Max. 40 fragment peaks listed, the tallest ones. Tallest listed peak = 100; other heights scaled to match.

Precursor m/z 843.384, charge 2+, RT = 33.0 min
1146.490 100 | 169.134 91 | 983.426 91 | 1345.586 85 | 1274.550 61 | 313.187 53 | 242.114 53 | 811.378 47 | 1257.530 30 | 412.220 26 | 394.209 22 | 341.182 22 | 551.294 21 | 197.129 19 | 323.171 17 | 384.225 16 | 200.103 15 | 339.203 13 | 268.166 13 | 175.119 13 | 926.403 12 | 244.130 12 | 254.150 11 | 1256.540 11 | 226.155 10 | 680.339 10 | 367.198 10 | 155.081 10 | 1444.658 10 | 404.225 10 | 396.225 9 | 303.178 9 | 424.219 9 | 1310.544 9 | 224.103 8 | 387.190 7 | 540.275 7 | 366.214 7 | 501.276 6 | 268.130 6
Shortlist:
1. SGPVAQYGDMEFTGAR (prob. 0.99)
Mods: none | Monoisotopic mass: 1684.7515 Da | Observed mass: 1684.753 Da | Cleavage: one end was not made by the enzyme
Peak identities:
ion	m/z
int(GP)	155.081
int(PV-CO)	169.134
y1	175.119
int(PV)	197.129
int(AQ)	200.103
b3-H2O	224.103
b3	242.114
int(GPV)	254.150
int(PVA)	268.166
y3	303.178
a4	313.187
b4-H2O	323.171
b4	341.182
a5	384.225
b5-H2O	394.209
int(PVAQ)	396.225
y4	404.225
b5	412.220
b6	540.275
y5	551.294
y6	680.339
y7	811.378
y8	926.403
y9	983.426
y10	1146.490
y11-H2O	1256.540
y11-NH3	1257.530
y11	1274.550
y12	1345.586
y13	1444.658

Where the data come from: The proteins were cleaved with trypsin. Run on Q Exactive.